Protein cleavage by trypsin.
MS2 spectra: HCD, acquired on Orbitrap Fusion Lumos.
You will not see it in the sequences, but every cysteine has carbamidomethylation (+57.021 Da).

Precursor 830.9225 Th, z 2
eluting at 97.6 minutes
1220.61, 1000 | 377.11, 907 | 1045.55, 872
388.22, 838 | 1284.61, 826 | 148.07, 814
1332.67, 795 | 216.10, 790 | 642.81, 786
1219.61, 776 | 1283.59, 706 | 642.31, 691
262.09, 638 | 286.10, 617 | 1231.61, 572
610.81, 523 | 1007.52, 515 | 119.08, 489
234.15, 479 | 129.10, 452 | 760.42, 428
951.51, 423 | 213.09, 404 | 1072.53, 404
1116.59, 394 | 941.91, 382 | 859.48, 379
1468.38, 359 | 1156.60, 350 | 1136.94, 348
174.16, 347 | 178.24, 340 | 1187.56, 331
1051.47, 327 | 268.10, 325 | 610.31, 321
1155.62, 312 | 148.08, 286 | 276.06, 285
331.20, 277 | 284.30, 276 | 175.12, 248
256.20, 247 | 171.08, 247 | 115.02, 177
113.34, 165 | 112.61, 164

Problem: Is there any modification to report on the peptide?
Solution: No, none to report.

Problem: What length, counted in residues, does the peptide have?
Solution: Its length is 18 residues.

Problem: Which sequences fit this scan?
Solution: SAGLTDAADVTASIGPSK
Conf.: secure, 99%
Competing matches: -

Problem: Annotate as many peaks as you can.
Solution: y2 = 234.15, y3 = 331.20, y4 = 388.22, y8 = 760.42, y9 = 859.48, y11 = 1045.55, y12 = 1116.59, y13 = 1231.61, y14 = 1332.67, b3 = 216.10, y1-18 = 129.10